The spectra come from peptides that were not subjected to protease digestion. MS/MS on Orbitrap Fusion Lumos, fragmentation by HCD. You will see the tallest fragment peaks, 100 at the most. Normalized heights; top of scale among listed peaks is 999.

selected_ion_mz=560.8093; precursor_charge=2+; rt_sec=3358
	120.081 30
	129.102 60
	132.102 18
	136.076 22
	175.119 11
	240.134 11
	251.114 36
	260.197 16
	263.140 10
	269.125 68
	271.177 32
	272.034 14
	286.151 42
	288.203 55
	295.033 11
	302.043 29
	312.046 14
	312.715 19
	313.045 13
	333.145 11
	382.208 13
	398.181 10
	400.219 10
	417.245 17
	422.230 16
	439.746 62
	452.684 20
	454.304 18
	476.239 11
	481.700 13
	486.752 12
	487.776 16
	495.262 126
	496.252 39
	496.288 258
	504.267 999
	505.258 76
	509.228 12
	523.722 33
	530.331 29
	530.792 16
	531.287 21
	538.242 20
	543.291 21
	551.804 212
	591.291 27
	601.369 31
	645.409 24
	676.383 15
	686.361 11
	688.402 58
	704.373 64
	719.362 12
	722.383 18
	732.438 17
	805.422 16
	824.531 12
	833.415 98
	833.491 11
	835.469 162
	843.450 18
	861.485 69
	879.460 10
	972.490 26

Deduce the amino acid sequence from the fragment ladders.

The precursor m/z of 560.8093 at charge 2+ translates to a neutral mass of 1119.604 Da.

The y series is read from the C-terminus and starts from water plus a proton (19.018):
y1 132.102: +113.084 = L/I
y2 288.203: +156.101 = R
y3 417.245: +129.042 = E
y4 530.331: +113.086 = L/I
y5 601.369: +71.038 = A
y6 688.402: +87.033 = S
y7 835.469: +147.067 = F
Delta (MH+ - last y): 285.14 = possibly E + R, or V + W

b series from the N-terminal end, starting value H+ (1.007):
b2 286.151: +285.144 = possibly E + R, or V + W
b(n) 591.291: +305.140 = a gap that this step does not resolve
b(n) 704.373: +113.082 = L/I
b(n) 833.415: +129.042 = E
Beyond the last b ion, up to the whole peptide (MH+, less water): 269.19 = possibly L/I + R

Reading, N- to C-terminus: [285.144]FSALERL (unresolved stretches are given as masses). I and L are not distinguished.

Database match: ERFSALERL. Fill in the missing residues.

ER weighs 285.144, for the gap of 285.144.
The peptide's calculated mass is 1119.604 Da.

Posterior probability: 0.99
Identified fragments: y8^2 496.288 | p-H2O^2 551.804 | y7 835.469 | b8^2 495.262 | b7 833.415 | b2-NH3 269.125 | b6 704.373 | y6 688.402 | y2 288.203 | b2 286.151 | y2-NH3 271.177 | y5 601.369 | imm F 120.081 | y4 530.331 | b5 591.291 | b8-NH3 972.490 | y1 132.102 | y3 417.245 | a7 805.422 | y8-NH3^2 487.776 | a6 676.383 | b8-NH3^2 486.752 | b6-H2O 686.361 | y3-NH3 400.219